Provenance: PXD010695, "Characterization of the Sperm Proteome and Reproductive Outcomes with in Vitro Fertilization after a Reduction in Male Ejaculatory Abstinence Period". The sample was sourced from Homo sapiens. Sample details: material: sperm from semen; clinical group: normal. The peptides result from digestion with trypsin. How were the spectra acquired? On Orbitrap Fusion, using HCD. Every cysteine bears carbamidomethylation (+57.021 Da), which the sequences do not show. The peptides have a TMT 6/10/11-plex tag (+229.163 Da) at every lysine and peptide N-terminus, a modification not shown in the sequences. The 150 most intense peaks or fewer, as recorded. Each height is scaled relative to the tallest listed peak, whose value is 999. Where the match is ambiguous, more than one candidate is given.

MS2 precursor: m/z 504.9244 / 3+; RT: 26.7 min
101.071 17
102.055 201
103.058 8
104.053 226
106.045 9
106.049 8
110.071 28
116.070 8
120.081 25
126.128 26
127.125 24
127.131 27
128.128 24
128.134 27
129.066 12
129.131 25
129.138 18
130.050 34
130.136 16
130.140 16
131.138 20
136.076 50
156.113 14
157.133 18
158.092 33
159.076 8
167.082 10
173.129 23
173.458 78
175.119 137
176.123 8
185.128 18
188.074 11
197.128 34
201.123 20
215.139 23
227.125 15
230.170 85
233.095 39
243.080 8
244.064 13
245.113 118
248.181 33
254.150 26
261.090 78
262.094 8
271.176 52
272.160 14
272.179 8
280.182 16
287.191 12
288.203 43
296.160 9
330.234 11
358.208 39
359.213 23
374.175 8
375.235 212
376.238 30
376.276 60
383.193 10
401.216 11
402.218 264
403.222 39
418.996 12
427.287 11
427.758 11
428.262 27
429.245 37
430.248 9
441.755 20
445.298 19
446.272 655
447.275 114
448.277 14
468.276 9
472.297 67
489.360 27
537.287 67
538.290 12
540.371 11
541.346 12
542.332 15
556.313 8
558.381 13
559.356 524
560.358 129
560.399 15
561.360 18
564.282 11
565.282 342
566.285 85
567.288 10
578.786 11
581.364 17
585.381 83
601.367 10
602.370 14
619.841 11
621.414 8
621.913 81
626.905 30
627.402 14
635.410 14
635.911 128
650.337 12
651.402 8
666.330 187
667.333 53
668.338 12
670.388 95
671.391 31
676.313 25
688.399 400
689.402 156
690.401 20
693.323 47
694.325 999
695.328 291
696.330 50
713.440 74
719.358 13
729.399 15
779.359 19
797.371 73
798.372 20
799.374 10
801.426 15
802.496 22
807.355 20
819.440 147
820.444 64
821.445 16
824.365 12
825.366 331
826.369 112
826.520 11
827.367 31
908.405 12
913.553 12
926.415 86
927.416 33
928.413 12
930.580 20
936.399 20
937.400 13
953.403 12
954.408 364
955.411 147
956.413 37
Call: GDYEMEIASLR
Confidence: confident
Elemental formula: C62[13C]4H106N15[15N]O22S
Calculated mass: 1511.7493 Da
Error: +1.4 ppm
Cleavages seen: 10 of 10
Protein match: Coiled-coil domain-containing protein 136 (CCDC136, Q96JN2)
Position in protein: 190-200
Explained peaks:
- y1+, 175.119
- y2+, 288.203
- y3+, 375.235
- y4+, 446.272
- y5+, 559.356
- y5++, 280.182
- y6+, 688.399
- y7+, 819.440
- b1+, 287.191
- b2+, 402.218
- b3+, 565.282
- b4+, 694.325
- b5+, 825.366
- b6+, 954.408
- y1-NH3+, 158.092
- y2-NH3+, 271.176
- y3-NH3+, 358.208
- y4-H2O+, 428.262
- y4-NH3+, 429.245
- y5-H2O+, 541.346
- y5-NH3+, 542.332
- y6-H2O+, 670.388
- y7-H2O+, 801.426
- y7-H2O++, 401.216
- b4-H2O+, 676.313
- b5-H2O+, 807.355
- b6-H2O+, 936.399
- a3+, 537.287
- a4+, 666.330
- a5+, 797.371
- a6+, 926.415
- int IA-CO, 157.133
- int AS, 159.076
- int SL-CO, 173.129
- int IA, 185.128
- int SL, 201.123
- int EM-CO, 233.095
- int EM-H2O, 243.080
- int IAS-H2O, 254.150
- int EM, 261.090
- int IAS, 272.160
- int MEI, 374.175
- imm(E), 102.055
- imm(M), 104.053
- imm(Y), 136.076
- cleaved tag, 230.170
- reporter, 126.128
- reporter, 127.125
- reporter, 127.131
- reporter, 128.128
- reporter, 128.134
- reporter, 129.131
- reporter, 129.138
- reporter, 130.136
- reporter, 130.140
- reporter, 131.138
- imm(E) isotope, 103.058
- y1+ isotope, 176.123
- int EM isotope, 262.094
- y2-NH3+ isotope, 272.179
- y3+ isotope, 376.238
- b2+ isotope, 403.222
- y4-NH3+ isotope, 430.248
- y4+ isotope, 447.275
- y4+ 2nd isotope, 448.277
- a3+ isotope, 538.290
- y5+ isotope, 560.358
- y5+ 2nd isotope, 561.360
- b3+ isotope, 566.285
- b3+ 2nd isotope, 567.288
- a4+ isotope, 667.333
- a4+ 2nd isotope, 668.338
- y6-H2O+ isotope, 671.391
- y6+ isotope, 689.402
- y6+ 2nd isotope, 690.401
- b4+ isotope, 695.328
- b4+ 2nd isotope, 696.330
- a5+ isotope, 798.372
- a5+ 2nd isotope, 799.374
- y7+ isotope, 820.444
- y7+ 2nd isotope, 821.445
- b5+ isotope, 826.369
- b5+ 2nd isotope, 827.367
- a6+ isotope, 927.416
- a6+ 2nd isotope, 928.413
- b6-H2O+ isotope, 937.400
- b6+ isotope, 955.411
- b6+ 2nd isotope, 956.413